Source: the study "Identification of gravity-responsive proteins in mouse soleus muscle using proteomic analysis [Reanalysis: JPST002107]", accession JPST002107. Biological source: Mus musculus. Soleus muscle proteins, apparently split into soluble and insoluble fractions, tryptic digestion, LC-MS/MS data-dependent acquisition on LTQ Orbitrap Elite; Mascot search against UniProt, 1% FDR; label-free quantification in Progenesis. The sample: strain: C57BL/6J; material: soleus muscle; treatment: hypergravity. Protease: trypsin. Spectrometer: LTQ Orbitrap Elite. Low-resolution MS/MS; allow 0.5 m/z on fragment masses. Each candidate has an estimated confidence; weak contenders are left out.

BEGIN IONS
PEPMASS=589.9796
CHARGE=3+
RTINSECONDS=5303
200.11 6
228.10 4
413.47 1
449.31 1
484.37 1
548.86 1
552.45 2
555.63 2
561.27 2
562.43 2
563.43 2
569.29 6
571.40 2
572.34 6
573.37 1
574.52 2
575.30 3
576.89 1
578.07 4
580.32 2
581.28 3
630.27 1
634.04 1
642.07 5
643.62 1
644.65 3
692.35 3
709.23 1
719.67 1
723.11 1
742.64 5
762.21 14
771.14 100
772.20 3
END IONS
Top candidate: [Carbamidomethyl]-GIGTDEATIIDIVTHR, very low, 35%; or none of these, moderate, 65%
Fragment matches:
y13++ 742.64
y14++ 771.14
b2 228.10
b11++ 572.34
y14-H2O++ 762.21
b11-H2O++ 563.43
a2 200.11